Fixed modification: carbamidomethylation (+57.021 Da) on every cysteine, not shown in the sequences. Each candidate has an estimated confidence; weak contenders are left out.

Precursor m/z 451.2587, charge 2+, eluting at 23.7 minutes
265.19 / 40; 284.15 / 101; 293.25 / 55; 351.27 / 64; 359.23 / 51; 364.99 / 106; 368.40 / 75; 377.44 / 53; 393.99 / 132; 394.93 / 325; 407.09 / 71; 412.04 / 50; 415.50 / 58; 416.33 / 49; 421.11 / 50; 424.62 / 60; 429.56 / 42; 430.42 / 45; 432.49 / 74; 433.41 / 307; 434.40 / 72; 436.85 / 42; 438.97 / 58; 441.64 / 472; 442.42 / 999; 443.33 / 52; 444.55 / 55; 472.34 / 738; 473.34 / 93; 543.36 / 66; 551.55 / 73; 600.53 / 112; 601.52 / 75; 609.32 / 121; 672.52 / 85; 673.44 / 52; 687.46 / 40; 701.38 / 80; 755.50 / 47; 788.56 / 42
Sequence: TQEAILAR 0.50
Neutral mass: 900.503 Da
Assigned peaks: 430.42 -> b4; 442.42 -> precursor-18^2+; 472.34 -> y4; 473.34 -> y4 iso1; 672.52 -> y6

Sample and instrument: The material is from Mus musculus. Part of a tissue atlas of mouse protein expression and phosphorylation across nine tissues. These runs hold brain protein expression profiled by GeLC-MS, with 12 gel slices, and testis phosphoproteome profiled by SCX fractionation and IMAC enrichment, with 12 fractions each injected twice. Recorded for this sample: run type: fraction series; material: brain; extract: whole proteome, in-gel tryptic digest; fraction: 10. For digestion, trypsin was used. Tandem mass spectra were obtained on LTQ Orbitrap by means of CID fragmentation. Low-resolution MS/MS; allow 0.5 m/z on fragment masses.